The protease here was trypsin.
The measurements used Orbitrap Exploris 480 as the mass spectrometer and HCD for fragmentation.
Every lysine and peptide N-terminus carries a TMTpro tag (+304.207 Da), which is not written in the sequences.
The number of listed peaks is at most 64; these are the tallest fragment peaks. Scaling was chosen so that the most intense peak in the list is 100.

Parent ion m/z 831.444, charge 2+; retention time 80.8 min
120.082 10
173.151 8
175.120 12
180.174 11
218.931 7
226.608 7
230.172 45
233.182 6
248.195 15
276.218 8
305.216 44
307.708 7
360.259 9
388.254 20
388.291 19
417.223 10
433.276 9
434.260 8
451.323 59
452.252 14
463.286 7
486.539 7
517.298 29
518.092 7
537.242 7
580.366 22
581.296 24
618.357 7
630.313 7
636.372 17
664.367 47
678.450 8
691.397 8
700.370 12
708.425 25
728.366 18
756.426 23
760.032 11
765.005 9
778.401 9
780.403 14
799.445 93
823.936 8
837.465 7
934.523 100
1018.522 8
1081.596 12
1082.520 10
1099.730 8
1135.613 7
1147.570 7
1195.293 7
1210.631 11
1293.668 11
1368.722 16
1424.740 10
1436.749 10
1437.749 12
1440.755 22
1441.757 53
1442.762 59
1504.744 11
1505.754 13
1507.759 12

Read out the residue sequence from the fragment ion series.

Precursor record: m/z 831.444 | charge 2+ | neutral mass 1660.873 Da.

The y ladder begins at 19.018 (water plus a proton) and is read from the C-terminus:
y1 451.323: +432.305 = K(+304.21)
y2 580.366: +129.043 = E
y3 708.425: +128.059 = Q
y4 837.465: +129.040 = E
y5 934.523: +97.058 = P
y6 1081.596: +147.073 = F
y7 1210.631: +129.035 = E
Delta (MH+ - last y): 451.25 = M(+15.99) with the terminal +304.21

Stepping through the b ions from the N-terminus, beginning from a proton (1.007):
b1 452.252: +451.245 = M(+15.99) with the terminal +304.21
b2 581.296: +129.044 = E
b3 728.366: +147.070 = F
b? 1082.520: +354.154 = a stretch of undetermined residues
Mass difference, last b ion to MH+ minus H2O: 561.35 = maybe E + K(+304.21); order not shown

Match: M(ox)EFPEQEK, calculated mass 1660.863 Da.

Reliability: 99%
Assigned peaks:
- y(5), 934.523
- precursor-CH4SO^2, 799.445
- y(1), 451.323
- b(3)-CH4SO, 664.367
- tag ion, 305.216
- b(2)-CH4SO, 517.298
- y(3), 708.425
- b(2), 581.296
- y(2), 580.366
- b(3), 728.366
- b(1), 452.252
- y(6), 1081.596
- a(3), 700.370
- y(7), 1210.631
- b(6), 1082.520
- imm(F), 120.082
- y(3)-NH3, 691.397
- b(6)-CH4SO, 1018.522
- b(7)-CH4SO, 1147.570
- y(4), 837.465